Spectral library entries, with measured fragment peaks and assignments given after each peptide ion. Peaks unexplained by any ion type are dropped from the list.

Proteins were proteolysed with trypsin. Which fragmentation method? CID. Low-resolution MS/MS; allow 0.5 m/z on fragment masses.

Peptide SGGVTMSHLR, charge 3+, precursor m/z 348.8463
- 145.05(7) [b2+]
- 202.11(2) [b3+]
- 322.27(2) [y5++]
- 372.81(36) [y6++]
- 422.37(14) [y7++]
- 450.84(100) [y8++]
- 479.39(43) [y9++]
- 512.31(4) [y4+]
Confidence: near certain